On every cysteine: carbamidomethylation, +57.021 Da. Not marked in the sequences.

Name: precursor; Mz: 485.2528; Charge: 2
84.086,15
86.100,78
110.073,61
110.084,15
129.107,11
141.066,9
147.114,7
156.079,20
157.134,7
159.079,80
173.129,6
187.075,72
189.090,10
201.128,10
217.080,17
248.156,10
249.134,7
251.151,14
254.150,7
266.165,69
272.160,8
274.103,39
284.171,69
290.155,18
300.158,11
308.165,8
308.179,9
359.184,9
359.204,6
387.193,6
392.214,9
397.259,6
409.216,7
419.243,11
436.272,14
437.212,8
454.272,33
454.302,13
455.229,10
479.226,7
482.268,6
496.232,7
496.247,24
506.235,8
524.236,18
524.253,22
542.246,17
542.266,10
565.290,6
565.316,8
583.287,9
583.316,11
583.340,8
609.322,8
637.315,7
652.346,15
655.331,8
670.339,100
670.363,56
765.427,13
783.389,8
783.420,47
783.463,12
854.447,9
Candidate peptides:
#1 DALSEGLHK: 99%
Molecular formula: C41H68N12O15
Precursor error: -1.7 ppm
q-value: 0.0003
Annotated peaks:
110.073	Imm-H
147.114	y1
159.079	a2
187.075	b2
266.165	y2-H2O
272.160	a3
284.171	y2
300.158	b3
387.193	b4
397.259	y3
436.272	y4-H2O
454.272	y4
565.316	y5-H2O
583.316	y5
652.346	y6-H2O
670.363	y6
765.427	y7-H2O

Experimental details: Sample conditions: organism: Helicobacter pylori. Protease used: trypsin.